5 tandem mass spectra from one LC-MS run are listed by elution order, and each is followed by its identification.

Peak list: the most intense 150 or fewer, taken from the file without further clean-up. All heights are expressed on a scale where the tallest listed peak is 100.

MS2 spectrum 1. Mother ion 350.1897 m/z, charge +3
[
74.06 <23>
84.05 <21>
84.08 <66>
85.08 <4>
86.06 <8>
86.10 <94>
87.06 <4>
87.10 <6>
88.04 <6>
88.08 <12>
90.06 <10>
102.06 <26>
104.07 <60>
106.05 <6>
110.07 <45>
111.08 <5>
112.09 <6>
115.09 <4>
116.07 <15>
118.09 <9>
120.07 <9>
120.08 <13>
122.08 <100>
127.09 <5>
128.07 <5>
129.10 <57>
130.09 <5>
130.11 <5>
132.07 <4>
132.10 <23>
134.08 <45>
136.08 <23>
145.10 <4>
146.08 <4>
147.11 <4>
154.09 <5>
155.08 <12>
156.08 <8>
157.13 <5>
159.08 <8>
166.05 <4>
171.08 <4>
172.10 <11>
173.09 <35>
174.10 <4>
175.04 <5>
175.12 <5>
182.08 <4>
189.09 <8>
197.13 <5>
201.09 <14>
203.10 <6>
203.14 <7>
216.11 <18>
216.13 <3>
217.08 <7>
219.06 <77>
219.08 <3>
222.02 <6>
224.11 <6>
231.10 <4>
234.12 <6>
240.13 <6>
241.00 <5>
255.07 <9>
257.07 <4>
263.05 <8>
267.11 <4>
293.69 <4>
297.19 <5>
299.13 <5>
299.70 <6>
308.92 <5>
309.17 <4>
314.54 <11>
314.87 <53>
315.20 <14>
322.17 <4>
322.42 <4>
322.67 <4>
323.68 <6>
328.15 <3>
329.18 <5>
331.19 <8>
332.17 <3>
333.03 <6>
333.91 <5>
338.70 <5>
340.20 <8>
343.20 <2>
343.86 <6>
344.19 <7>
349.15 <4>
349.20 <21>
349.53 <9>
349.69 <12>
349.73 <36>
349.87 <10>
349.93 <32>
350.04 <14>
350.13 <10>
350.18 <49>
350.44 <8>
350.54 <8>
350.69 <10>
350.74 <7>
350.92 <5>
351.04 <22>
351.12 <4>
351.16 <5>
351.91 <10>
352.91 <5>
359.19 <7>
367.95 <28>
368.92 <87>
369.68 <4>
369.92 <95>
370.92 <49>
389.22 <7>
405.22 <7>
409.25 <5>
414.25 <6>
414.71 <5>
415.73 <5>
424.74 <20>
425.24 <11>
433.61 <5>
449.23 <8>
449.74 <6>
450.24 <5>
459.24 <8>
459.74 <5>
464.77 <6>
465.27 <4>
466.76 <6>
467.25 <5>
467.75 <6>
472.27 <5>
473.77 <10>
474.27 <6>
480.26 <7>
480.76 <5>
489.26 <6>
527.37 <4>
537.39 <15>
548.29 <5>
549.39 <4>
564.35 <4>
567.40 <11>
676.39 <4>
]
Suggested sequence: AEATKAHHAL
Estimated probability: 99%
Modifications: none; Calculated monoisotopic mass: 1047.5461 Da; Share of listed intensity explained: 24%
Peak annotations: 74.06 [immonium T]; 84.05 [immonium E-H2O]; 84.08 [immonium K-NH3]; 85.08 [immonium K-NH3 isotope]; 86.10 [immonium L/I]; 87.10 [immonium L/I isotope]; 102.06 [immonium E]; 110.07 [immonium H]; 111.08 [immonium H isotope]; 132.10 [y1]; 173.09 [a2]; 174.10 [a2 isotope]; 201.09 [b2]; 203.14 [y2]; 338.70 [y6^2+]; 340.20 [y3]; 389.22 [y7^2+]; 414.71 [b8-H2O^2+]; 415.73 [y8-H2O^2+]; 424.74 [y8^2+]; 425.24 [y8^2+ isotope]; 459.24 [b9^2+]; 459.74 [b9^2+ isotope]; 480.26 [y9-H2O^2+]; 480.76 [y9-H2O^2+ isotope]; 489.26 [y9^2+]; 548.29 [y5]; 676.39 [y6]

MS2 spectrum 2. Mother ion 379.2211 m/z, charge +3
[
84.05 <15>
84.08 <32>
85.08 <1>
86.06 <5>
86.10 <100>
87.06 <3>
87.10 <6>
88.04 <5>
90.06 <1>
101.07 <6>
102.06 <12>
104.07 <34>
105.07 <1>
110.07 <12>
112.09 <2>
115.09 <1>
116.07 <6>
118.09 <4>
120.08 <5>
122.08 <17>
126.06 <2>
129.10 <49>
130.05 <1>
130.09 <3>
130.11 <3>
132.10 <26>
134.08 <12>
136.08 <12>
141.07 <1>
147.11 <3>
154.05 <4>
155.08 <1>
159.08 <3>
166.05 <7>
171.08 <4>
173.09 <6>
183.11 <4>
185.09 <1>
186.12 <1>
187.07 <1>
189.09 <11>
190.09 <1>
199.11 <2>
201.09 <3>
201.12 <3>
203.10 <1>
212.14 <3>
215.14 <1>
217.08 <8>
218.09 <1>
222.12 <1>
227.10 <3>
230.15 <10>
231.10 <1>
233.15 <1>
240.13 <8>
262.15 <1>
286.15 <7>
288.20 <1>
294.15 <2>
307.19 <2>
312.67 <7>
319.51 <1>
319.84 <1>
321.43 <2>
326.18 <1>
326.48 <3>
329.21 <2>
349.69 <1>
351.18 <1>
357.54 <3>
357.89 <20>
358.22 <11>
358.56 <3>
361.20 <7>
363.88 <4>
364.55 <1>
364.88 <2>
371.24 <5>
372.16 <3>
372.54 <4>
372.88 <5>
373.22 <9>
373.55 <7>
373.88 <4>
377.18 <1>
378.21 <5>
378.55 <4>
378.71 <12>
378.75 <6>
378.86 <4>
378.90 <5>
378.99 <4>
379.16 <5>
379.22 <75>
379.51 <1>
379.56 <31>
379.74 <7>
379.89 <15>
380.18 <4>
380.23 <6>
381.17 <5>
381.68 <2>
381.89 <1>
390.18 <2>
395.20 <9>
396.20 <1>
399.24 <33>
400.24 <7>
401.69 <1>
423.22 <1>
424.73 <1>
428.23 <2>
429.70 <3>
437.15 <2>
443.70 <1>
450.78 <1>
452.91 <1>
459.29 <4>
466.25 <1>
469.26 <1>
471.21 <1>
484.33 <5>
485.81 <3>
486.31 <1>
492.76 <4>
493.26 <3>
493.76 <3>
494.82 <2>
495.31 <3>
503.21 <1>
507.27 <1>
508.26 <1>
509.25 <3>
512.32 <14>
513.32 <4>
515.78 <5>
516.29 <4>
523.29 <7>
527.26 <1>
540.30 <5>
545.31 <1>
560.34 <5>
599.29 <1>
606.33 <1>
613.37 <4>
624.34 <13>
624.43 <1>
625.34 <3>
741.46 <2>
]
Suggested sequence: RELITKTKM[+15.9949]
Estimated probability: 99%
Modifications: oxidation on M9; Calculated monoisotopic mass: 1134.6431 Da; Share of listed intensity explained: 39%
Peak annotations: 84.05 [immonium E-H2O]; 84.08 [immonium K-NH3]; 85.08 [immonium K-NH3 isotope]; 86.10 [immonium L/I]; 87.10 [immonium L/I isotope]; 102.06 [immonium E]; 112.09 [immonium R-NH3]; 166.05 [y1]; 230.15 [y2-CH4SO]; 262.15 [y4^2+]; 286.15 [b2]; 294.15 [y2]; 307.19 [b5^2+]; 312.67 [y5^2+]; 357.89 [prec-CH4SO^3+]; 358.22 [prec-CH4SO^3+ isotope]; 358.56 [prec-CH4SO^3+ 2nd isotope]; 371.24 [b6^2+]; 373.22 [prec-H2O^3+]; 373.55 [prec-H2O^3+ isotope]; 377.18 [y3-H2O]; 395.20 [y3]; 396.20 [y3 isotope]; 399.24 [b3]; 400.24 [b3 isotope]; 459.29 [y4-CH4SO]; 484.33 [a4]; 485.81 [b8^2+]; 486.31 [b8^2+ isotope]; 512.32 [b4]; 513.32 [b4 isotope]; 523.29 [y4]; 560.34 [y5-CH4SO]; 606.33 [y5-H2O]; 613.37 [b5]; 624.34 [y5]; 625.34 [y5 isotope]; 741.46 [b6]

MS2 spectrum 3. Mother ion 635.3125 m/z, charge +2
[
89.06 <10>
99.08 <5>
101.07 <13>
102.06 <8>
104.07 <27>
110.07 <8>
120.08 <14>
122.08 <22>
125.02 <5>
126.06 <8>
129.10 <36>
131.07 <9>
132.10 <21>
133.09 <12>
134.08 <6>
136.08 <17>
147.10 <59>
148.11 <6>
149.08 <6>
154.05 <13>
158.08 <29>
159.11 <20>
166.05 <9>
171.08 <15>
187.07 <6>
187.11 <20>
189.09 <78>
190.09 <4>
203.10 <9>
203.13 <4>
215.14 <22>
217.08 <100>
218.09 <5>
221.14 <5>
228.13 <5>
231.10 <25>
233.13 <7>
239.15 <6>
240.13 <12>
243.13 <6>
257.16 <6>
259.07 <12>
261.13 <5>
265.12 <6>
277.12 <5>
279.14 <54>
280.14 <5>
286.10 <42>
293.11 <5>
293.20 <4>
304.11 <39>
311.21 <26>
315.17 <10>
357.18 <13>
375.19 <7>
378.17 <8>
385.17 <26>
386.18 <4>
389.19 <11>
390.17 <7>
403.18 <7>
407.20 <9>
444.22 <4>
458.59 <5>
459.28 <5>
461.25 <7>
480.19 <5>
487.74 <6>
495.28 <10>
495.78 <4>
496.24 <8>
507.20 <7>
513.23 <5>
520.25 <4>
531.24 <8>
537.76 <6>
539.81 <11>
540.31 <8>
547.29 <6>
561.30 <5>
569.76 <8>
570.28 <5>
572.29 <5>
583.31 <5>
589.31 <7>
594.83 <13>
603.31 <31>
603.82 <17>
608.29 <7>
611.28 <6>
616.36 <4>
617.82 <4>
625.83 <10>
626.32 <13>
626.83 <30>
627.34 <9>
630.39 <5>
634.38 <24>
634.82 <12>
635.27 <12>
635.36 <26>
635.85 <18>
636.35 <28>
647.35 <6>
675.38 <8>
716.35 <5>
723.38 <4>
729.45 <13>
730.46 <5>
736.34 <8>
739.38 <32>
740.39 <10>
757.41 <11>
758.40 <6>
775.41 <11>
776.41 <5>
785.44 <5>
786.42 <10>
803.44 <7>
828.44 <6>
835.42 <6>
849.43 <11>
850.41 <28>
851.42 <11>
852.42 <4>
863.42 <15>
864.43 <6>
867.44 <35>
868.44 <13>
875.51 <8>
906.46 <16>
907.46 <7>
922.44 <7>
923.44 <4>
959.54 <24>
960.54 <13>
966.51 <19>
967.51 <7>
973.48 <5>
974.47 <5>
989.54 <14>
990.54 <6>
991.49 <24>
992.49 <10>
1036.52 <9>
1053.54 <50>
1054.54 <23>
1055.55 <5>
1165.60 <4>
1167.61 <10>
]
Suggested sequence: SESVQKGFQM[+15.9949]L
Estimated probability: 99%
Modifications: oxidation on M10; Calculated monoisotopic mass: 1268.6071 Da; Share of listed intensity explained: 50%
Peak annotations: 101.07 [immonium Q]; 102.06 [immonium E]; 120.08 [immonium F]; 132.10 [y1]; 159.11 [internal-SV-CO]; 187.11 [internal-SV]; 189.09 [a2]; 190.09 [a2 isotope]; 215.14 [y2-CH4SO]; 217.08 [b2]; 218.09 [b2 isotope]; 228.13 [internal-VQ]; 257.16 [internal-QK]; 261.13 [y2-H2O]; 279.14 [y2]; 280.14 [y2 isotope]; 286.10 [b3-H2O]; 304.11 [b3]; 315.17 [internal-SVQ]; 375.19 [a4]; 385.17 [b4-H2O]; 386.18 [b4-H2O isotope]; 389.19 [y3-H2O]; 390.17 [y3-NH3]; 403.18 [b4]; 407.20 [y3]; 461.25 [internal-QKGF]; 480.19 [internal-GFQM[+15.9949]]; 487.74 [b9-NH3^2+]; 496.24 [b9^2+]; 513.23 [b5-H2O]; 531.24 [b5]; 569.76 [b10^2+]; 603.31 [prec-CH4SO^2+]; 603.82 [prec-CH4SO^2+ isotope]; 611.28 [y5]; 675.38 [y6-CH4SO]; 739.38 [y6]; 740.39 [y6 isotope]; 803.44 [y7-CH4SO]; 850.41 [y7-NH3]; 851.42 [y7-NH3 isotope]; 852.42 [y7-NH3 2nd isotope]; 863.42 [b8]; 864.43 [b8 isotope]; 867.44 [y7]; 868.44 [y7 isotope]; 966.51 [y8]; 967.51 [y8 isotope]; 973.48 [b9-H2O]; 974.47 [b9-NH3]; 989.54 [y9-CH4SO]; 990.54 [y9-CH4SO isotope]; 991.49 [b9]; 992.49 [b9 isotope]; 1036.52 [y9-NH3]; 1053.54 [y9]; 1054.54 [y9 isotope]; 1055.55 [y9 2nd isotope]

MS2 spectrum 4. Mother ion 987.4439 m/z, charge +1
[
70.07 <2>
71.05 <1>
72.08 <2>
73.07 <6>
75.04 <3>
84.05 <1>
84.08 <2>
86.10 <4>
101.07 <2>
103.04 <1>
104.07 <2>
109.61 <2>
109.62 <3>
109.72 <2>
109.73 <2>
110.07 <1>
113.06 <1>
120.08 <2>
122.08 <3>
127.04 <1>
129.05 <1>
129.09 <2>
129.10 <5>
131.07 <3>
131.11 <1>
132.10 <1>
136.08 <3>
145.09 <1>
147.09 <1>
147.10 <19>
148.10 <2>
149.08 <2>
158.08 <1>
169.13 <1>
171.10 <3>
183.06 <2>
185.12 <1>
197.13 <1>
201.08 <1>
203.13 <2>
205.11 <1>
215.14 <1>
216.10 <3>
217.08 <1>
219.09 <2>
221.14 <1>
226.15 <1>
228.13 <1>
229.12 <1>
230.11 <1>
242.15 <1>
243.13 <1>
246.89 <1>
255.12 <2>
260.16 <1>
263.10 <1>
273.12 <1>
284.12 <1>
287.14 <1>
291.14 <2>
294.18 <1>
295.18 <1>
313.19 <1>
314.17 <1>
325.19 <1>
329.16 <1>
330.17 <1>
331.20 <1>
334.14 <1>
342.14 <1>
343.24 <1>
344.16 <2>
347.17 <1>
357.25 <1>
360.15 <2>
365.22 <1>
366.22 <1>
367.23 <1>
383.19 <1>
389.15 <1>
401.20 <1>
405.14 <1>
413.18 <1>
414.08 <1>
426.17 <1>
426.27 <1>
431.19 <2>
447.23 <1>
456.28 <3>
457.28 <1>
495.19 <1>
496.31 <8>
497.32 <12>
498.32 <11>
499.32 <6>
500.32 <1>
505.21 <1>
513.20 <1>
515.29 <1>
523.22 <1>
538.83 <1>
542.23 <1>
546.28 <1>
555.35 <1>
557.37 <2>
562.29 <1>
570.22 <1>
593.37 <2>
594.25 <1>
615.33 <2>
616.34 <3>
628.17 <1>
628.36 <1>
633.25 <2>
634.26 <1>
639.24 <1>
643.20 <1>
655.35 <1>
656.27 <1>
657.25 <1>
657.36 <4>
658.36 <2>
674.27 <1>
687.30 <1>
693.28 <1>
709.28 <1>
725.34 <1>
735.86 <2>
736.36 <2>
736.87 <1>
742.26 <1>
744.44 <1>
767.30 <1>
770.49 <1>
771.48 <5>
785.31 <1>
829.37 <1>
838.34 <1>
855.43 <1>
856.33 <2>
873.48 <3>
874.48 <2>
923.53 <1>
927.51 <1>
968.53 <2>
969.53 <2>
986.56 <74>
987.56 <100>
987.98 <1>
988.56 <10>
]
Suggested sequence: FDYSGSQAI
Estimated probability: 90%
Modifications: none; Calculated monoisotopic mass: 986.4345 Da; Share of listed intensity explained: 7%
Peak annotations: 84.05 [immonium Q-NH3]; 86.10 [immonium L/I]; 101.07 [immonium Q]; 120.08 [immonium F]; 132.10 [y1]; 136.08 [immonium Y]; 263.10 [b2]; 313.19 [y3-H2O]; 331.20 [y3]; 401.20 [y4-NH3]; 426.17 [b3]; 495.19 [b4-H2O]; 513.20 [b4]; 542.23 [a5]; 562.29 [y6]; 570.22 [b5]; 639.24 [b6-H2O]; 657.25 [b6]; 725.34 [y7]; 767.30 [b7-H2O]; 785.31 [b7]; 838.34 [b8-H2O]

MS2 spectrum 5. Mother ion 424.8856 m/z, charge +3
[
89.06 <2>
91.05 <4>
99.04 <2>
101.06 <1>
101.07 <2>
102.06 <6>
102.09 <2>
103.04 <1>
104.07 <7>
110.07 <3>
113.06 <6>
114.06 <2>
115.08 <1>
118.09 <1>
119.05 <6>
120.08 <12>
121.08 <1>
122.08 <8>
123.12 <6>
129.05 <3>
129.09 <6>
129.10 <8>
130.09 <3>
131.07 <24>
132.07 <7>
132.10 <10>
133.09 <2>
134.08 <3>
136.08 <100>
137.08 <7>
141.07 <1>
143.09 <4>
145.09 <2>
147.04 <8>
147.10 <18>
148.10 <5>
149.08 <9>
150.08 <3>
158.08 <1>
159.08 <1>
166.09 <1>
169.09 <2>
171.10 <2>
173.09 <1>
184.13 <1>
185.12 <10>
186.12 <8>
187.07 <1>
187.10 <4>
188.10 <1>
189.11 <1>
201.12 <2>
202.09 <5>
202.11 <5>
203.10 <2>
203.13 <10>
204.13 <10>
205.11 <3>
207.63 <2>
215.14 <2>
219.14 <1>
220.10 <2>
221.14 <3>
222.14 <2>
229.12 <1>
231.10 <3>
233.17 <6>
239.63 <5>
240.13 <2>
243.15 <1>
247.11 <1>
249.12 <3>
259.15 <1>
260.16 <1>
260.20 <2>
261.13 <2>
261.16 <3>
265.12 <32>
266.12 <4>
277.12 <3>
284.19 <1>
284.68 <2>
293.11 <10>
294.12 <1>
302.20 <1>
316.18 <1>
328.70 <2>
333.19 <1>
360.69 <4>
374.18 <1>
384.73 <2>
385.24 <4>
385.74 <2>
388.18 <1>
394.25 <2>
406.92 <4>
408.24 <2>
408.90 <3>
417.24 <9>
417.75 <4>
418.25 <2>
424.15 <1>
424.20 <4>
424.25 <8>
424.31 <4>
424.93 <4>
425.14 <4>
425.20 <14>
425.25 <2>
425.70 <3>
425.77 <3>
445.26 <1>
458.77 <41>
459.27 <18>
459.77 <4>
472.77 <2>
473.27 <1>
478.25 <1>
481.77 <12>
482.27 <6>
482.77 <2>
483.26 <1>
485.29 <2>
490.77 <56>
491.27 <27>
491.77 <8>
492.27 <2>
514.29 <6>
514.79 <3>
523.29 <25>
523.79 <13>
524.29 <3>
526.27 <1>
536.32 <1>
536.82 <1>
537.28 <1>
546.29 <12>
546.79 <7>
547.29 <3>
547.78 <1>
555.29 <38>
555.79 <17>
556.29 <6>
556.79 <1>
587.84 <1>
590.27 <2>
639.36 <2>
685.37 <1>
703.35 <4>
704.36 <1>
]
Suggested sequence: YEFILERRM[+15.9949]
Estimated probability: 99%
Modifications: oxidation on M9; Calculated monoisotopic mass: 1271.6332 Da; Share of listed intensity explained: 57%
Peak annotations: 102.06 [immonium E]; 120.08 [immonium F]; 121.08 [immonium F isotope]; 136.08 [immonium Y]; 137.08 [immonium Y isotope]; 207.63 [y3-CH4SO^2+]; 233.17 [internal-FI-CO]; 239.63 [y3^2+]; 240.13 [y3^2+ isotope]; 249.12 [internal-EF-CO]; 261.16 [internal-FI]; 265.12 [a2]; 266.12 [a2 isotope]; 277.12 [internal-EF]; 293.11 [b2]; 294.12 [b2 isotope]; 328.70 [y5-CH4SO^2+]; 360.69 [y5^2+]; 458.77 [y7-CH4SO^2+]; 459.27 [y7-CH4SO^2+ isotope]; 459.77 [y7-CH4SO^2+ 2nd isotope]; 478.25 [y3]; 481.77 [y7-H2O^2+]; 482.27 [y7-H2O^2+ isotope]; 482.77 [y7-H2O^2+ 2nd isotope]; 490.77 [y7^2+]; 491.27 [y7^2+ isotope]; 491.77 [y7^2+ 2nd isotope]; 492.27 [y7^2+ 3rd isotope]; 523.29 [y8-CH4SO^2+]; 523.79 [y8-CH4SO^2+ isotope]; 524.29 [y8-CH4SO^2+ 2nd isotope]; 546.29 [y8-H2O^2+]; 546.79 [y8-H2O^2+ isotope]; 547.29 [y8-H2O^2+ 2nd isotope]; 555.29 [y8^2+]; 555.79 [y8^2+ isotope]; 556.29 [y8^2+ 2nd isotope]; 556.79 [y8^2+ 3rd isotope]; 590.27 [y4-NH3]; 703.35 [y5-NH3]; 704.36 [y5-NH3 isotope]

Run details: Sample origin: Homo sapiens. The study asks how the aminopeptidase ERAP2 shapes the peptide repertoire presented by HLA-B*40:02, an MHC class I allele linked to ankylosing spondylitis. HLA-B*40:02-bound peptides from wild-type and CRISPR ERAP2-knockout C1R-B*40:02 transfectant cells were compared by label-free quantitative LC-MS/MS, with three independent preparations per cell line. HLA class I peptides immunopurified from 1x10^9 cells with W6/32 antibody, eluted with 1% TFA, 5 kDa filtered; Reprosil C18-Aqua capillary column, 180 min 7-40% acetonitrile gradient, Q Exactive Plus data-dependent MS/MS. Sample details: strain: HMy2.C1R transfected with HLA-B*40:02; material: B lymphoblastoid cells; extract: HLA class I-bound peptides (W6/32 immunoaffinity, acid elution). No digest: the peptides were measured without adding a protease. Note that fragmentation was by HCD.